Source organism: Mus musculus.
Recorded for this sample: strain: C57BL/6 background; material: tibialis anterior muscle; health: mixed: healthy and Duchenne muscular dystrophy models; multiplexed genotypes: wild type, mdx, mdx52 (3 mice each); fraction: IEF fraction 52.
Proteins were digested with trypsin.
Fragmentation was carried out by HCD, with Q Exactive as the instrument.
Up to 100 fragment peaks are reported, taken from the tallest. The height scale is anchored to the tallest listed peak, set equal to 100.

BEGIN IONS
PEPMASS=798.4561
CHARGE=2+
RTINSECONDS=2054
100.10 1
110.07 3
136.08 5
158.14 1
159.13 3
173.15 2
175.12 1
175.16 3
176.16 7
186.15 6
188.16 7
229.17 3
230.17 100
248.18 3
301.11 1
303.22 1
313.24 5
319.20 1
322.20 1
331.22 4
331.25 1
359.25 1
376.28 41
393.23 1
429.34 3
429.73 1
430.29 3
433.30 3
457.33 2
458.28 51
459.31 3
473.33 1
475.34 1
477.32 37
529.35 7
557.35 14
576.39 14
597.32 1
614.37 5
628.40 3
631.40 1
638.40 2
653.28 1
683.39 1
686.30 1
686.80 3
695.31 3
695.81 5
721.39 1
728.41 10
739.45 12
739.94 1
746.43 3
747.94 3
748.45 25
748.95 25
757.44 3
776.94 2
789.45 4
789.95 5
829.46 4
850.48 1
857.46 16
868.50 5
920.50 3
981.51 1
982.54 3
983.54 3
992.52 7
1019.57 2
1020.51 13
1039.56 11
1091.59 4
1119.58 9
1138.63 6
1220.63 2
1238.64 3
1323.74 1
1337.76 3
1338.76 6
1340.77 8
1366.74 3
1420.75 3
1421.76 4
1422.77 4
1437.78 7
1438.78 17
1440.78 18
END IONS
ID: [TMT6plex]-K[Succinyl]VGNEYVTK[TMT6plex]
Match probability: 0.90
PTMs: a TMT 6/10/11-plex tag on the N-terminus, succinylation on K1 and a TMT 6/10/11-plex tag on K9
Formula: C66[13C]8H120N14[15N]2O22
Theoretical neutral mass: 1594.8972 Da
Bond coverage: 8 of 8
Neutral mass: 1594.898 Da
Cleavage: one end was not made by the enzyme
Residues whose order the peaks leave open: none
Annotated peaks: 136.08 Imm-Y | 230.17 tag ion | 301.11 internal GNE | 359.25 y1-NH3 | 376.28 y1 | 430.29 a1 | 458.28 b1 | 459.31 y2-H2O | 477.32 y2 | 529.35 a2 | 557.35 b2 | 576.39 y3 | 614.37 b3 | 728.41 b4 | 739.45 y4 | 789.45 precursor-H2O^2 | 789.95 precursor-NH3^2 | 829.46 a5 | 850.48 y5-H2O | 857.46 b5 | 868.50 y5 | 982.54 y6 | 983.54 y6+i | 992.52 a6 | 1020.51 b6 | 1039.56 y7 | 1091.59 a7 | 1119.58 b7 | 1138.63 y8 | 1220.63 b8